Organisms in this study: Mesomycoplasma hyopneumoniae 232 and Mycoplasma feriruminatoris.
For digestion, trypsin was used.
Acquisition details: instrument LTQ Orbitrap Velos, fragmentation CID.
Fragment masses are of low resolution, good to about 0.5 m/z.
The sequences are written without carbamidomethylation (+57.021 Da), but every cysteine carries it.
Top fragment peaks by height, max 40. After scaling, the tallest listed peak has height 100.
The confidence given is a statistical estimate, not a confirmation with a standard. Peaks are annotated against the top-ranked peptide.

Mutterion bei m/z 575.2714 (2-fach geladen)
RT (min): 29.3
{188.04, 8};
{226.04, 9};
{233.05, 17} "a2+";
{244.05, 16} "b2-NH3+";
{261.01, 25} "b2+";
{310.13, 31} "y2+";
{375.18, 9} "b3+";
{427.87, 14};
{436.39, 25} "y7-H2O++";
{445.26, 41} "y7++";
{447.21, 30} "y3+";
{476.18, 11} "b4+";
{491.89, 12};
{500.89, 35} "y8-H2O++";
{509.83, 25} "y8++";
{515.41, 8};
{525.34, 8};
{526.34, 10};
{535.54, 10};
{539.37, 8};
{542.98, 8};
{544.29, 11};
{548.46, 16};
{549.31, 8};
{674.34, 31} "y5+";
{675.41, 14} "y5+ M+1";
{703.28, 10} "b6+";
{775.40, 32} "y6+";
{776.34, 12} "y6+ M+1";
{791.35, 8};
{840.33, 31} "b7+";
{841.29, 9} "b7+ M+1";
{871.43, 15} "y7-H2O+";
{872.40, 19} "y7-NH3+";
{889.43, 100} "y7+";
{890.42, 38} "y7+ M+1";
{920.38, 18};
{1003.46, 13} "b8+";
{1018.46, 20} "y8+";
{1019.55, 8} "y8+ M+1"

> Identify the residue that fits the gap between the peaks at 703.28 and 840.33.
The difference is 137.05, which corresponds to histidine (H), residue mass 137.06.

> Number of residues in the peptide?
9 residues.

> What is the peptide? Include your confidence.
MENTNLHYK (confident)